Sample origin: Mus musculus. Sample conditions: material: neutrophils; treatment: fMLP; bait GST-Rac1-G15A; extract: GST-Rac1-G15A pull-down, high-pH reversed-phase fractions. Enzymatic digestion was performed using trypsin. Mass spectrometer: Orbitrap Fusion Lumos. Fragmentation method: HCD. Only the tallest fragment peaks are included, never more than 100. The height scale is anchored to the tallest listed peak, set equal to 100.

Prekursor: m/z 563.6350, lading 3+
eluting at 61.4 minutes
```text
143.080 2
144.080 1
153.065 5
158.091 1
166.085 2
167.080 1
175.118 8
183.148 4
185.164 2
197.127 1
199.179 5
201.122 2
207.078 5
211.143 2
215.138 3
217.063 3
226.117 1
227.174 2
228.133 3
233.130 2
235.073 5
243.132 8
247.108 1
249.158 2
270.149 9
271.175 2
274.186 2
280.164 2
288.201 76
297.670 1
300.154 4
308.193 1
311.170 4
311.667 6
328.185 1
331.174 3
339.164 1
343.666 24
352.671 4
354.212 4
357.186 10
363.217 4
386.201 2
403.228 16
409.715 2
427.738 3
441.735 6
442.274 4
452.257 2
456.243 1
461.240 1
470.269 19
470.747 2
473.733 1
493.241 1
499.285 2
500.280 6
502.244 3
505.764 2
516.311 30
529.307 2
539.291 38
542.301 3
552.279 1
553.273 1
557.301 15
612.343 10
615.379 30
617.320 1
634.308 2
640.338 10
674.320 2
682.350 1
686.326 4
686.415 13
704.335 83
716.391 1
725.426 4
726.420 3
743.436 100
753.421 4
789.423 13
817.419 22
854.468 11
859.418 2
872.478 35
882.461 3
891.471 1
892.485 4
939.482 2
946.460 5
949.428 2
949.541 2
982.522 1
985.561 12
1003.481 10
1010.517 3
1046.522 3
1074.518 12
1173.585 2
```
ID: RAEISM[Oxidation]LEGAVLDIR
Posterior probability: 0.99
Lower-ranked matches: -
PTMs: oxidation on M6
Calculated monoisotopic mass: 1687.8927 Da
Explained intensity: 86%
Bond coverage: 12 of 14
From protein: Glutathione S-transferase class-mu 26 kDa isozyme (P08515)
Precursor neutral mass: 1687.883 Da
Cleavage: one end was not made by the enzyme
Peak assignments: y1-NH3+ = 158.091 | y1+ = 175.118 | int. IS = 201.122 | int. SM[Oxidation]-CO = 207.078 | int. EI-CO = 215.138 | int. SM[Oxidation]-H2O = 217.063 | int. GAV = 228.133 | int. SM[Oxidation] = 235.073 | int. EI = 243.132 | b5-H2O++ = 270.149 | y2-NH3+ = 271.175 | y2+ = 288.201 | int. LEG = 300.154 | y5++ = 308.193 | int. VLD = 328.185 | b6-H2O++ = 343.666 | b6++ = 352.671 | b3+ = 357.186 | y7-H2O++ = 363.217 | y3-NH3+ = 386.201 | y3+ = 403.228 | y8-H2O++ = 427.738 | a4+ = 442.274 | b4-H2O+ = 452.257 | int. ISM[Oxidation]L = 461.240 | b4+ = 470.269 | b8++ = 473.733 | b9-H2O++ = 493.241 | y4-NH3+ = 499.285 | b9++ = 502.244 | y4+ = 516.311 | a5+ = 529.307 | b5-H2O+ = 539.291 | precursor-CH4SO+++ = 542.301 | b5+ = 557.301 | y5+ = 615.379 | b6-CH4SO+ = 640.338 | b6-H2O+ = 686.326 | y6+ = 686.415 | b6+ = 704.335 | y7-H2O+ = 725.426 | y7+ = 743.436 | b7-CH4SO+ = 753.421 | a7+ = 789.423 | b7+ = 817.419 | y8-H2O+ = 854.468 | y8+ = 872.478 | b8-CH4SO+ = 882.461 | b9-CH4SO+ = 939.482 | b8+ = 946.460 | y9+ = 985.561 | b9+ = 1003.481 | b10-CH4SO+ = 1010.517 | a10+ = 1046.522 | b10+ = 1074.518 | b11+ = 1173.585